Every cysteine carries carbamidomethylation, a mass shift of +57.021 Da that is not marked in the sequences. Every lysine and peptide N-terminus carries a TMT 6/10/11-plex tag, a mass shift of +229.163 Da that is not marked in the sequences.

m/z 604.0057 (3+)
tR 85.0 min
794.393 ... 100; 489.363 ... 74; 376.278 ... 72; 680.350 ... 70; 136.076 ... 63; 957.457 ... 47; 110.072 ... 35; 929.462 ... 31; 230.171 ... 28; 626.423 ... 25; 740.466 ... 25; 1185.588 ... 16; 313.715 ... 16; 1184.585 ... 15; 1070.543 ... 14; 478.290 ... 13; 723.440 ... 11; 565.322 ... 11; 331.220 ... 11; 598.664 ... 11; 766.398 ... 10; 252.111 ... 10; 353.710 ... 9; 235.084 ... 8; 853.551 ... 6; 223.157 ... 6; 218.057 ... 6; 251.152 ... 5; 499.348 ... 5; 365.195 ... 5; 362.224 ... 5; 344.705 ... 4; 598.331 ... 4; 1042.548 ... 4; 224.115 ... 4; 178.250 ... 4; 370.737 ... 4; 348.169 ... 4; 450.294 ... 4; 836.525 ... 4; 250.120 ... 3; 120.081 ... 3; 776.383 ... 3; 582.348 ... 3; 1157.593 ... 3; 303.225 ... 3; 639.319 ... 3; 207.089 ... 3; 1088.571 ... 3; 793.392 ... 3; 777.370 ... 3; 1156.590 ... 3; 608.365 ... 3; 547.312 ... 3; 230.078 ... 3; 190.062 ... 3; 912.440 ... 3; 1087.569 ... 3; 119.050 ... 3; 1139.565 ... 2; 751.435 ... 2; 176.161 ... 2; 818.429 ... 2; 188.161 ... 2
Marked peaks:
  376.278 y1
  489.363 y2
  626.423 y3
  313.715 y3 2+
  740.466 y4
  370.737 y4 2+
  853.551 y5
  331.220 b1
  478.290 b2
  565.322 b3
  680.350 b4
  794.393 b5
  957.457 b6
  1070.543 b7
  1184.585 b8
  723.440 y4-NH3
  362.224 y4-NH3 2+
  836.525 y5-NH3
  547.312 b3-H2O
  776.383 b5-H2O
  777.370 b5-NH3
  303.225 a1
  450.294 a2
  766.398 a5
  929.462 a6
  1042.548 a7
  1156.590 a8
  598.331 p-NH3 3+
  223.157 int. HL-CO
  224.115 int. NH-CO
  230.078 int. DN
  251.152 int. HL
  252.111 int. NH
  365.195 int. LNH
  110.072 imm. H
  120.081 imm. F
  136.076 imm. Y
  230.171 tag ion
  1157.593 a8 iso1
  1185.588 b8 iso1
Match: TFSDNYLNHLK
Assignment confidence: very high
Modifications: only the fixed ones | Formula: C77[13C]8H130N18[15N]2O23 | Calculated monoisotopic mass: 1808.9827 Da | Intensity explained: 89% | Backbone bonds with an ion: 10 of 10 | From protein: Saccharopine dehydrogenase (Dhaf_1555, B8FP80) | Location: 251-261 | Protein's organism: Desulfitobacterium hafniense | Residues whose order the peaks leave open: none

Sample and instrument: Taxon: Desulfitobacterium hafniense DCB-2. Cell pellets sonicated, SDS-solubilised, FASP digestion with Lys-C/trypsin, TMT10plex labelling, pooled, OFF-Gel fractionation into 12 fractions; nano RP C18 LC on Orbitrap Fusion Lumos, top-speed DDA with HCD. Experimental condition: strain: DCB-2; material: cells; extract: OFF-Gel peptide fraction; fraction: 09. Peptides were produced with trypsin as the protease. Instrument: Orbitrap Fusion Lumos (fragmentation by HCD).